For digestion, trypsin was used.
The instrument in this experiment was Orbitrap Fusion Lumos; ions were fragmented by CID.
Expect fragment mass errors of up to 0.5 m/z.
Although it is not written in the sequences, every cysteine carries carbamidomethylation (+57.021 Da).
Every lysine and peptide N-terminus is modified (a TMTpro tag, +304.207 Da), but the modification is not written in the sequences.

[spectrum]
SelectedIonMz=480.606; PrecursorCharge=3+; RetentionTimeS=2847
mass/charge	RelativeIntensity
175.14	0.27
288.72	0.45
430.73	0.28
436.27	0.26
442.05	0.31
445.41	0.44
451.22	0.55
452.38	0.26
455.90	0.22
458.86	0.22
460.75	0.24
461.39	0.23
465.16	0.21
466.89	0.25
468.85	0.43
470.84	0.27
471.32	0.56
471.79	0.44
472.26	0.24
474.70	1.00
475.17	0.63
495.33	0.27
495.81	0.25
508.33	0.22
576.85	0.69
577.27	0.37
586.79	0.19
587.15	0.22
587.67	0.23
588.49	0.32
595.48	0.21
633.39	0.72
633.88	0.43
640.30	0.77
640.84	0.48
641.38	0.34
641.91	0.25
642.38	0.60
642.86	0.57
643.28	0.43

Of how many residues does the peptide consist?
8 amino acid residues.

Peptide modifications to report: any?
No modifications to list.

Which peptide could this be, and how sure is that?
RDYLHYIR (0.95)

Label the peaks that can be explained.
- y1, 175.14
- y3, 451.22
- y4, 588.49
- b1, 461.39
- b5^2, 495.33
- b6^2, 576.85
- b7^2, 633.39
- precursor-H2O^3, 474.70

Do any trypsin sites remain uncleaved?
1, after R1.

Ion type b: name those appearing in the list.
b1, b5, b6 and b7.

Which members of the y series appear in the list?
y1, y3 and y4.

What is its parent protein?
Small ribosomal subunit protein uS17 (RPS11, P62280), residues 90 to 97.